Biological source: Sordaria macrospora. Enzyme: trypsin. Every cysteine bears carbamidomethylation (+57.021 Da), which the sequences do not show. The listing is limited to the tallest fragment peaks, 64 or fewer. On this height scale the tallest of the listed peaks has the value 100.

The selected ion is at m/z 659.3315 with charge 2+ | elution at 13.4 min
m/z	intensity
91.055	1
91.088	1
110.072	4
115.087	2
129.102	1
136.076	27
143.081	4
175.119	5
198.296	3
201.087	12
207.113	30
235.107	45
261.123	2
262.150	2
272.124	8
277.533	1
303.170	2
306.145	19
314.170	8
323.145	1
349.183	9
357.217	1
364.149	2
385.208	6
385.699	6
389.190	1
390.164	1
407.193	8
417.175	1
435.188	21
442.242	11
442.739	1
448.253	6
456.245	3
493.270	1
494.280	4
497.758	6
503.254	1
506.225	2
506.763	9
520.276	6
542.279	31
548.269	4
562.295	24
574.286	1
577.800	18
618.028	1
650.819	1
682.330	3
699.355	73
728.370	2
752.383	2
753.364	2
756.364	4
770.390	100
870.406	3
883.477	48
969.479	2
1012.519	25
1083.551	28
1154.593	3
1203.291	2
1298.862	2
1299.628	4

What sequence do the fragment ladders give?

The precursor ion at m/z 659.3315 carries charge 2+, so its neutral mass is 1316.648 Da.

For the y series, read from the C-terminus and start from water plus a proton (19.018):
y1 175.119: +156.101 = R
y2 262.150: +87.031 = S
y3 349.183: +87.033 = S
y4 448.253: +99.070 = V
y5 562.295: +114.042 = N
y6 699.355: +137.060 = H
y7 770.390: +71.035 = A
y8 883.477: +113.087 = L/I
y9 1012.519: +129.042 = E
y10 1083.551: +71.032 = A
y11 1154.593: +71.042 = A
What is left from the last y ion to MH+: 163.06 = Y

For the b series, read from the N-terminus and start from a proton (1.007):
b2 235.107: +234.100 = a gap that could be A + Y, or F + S, or H + P
b3 306.145: +71.038 = A
b4 435.188: +129.043 = E
b5 548.269: +113.081 = L/I
b7 756.364: +208.095 = a gap that could be A + H
b8 870.406: +114.042 = N
b9 969.479: +99.073 = V
Gap between the last b ion and the whole peptide (MH+, less water): 330.17 = a stretch that the mass alone does not identify

The match is the peptide YAAEIAHNVSSR. Its calculated mass is 1316.647 Da. Note that the steps do not separate L from I.

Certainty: high
Matched peaks: [(175.119, "y1 +R"), (262.150, "y2 +S"), (349.183, "y3 +S"), (448.253, "y4 +V"), (562.295, "y5 +N"), (699.355, "y6 +H"), (770.390, "y7 +A"), (385.699, "y7^2+"), (883.477, "y8 +I"), (442.242, "y8^2+"), (1012.519, "y9 +E"), (506.763, "y9^2+"), (1083.551, "y10 +A"), (542.279, "y10^2+"), (1154.593, "y11 +A"), (577.800, "y11^2+"), (235.107, "b2 +YA"), (306.145, "b3 +A"), (435.188, "b4 +E"), (548.269, "b5 +I"), (756.364, "b7 +AH"), (870.406, "b8 +N"), (969.479, "b9 +V"), (682.330, "y6-17"), (752.383, "y7-18"), (753.364, "y7-17"), (497.758, "y9-18^2+"), (417.175, "b4-18"), (207.113, "a2"), (407.193, "a4"), (520.276, "a5"), (728.370, "a7"), (650.819, "parent-17^2+"), (115.087, "internal-AA-28"), (143.081, "internal-AA"), (201.087, "internal-AE"), (272.124, "internal-AAE"), (314.170, "internal-AEI"), (323.145, "internal-AHN"), (385.208, "internal-AAEI"), (110.072, "imm. H"), (136.076, "imm. Y")]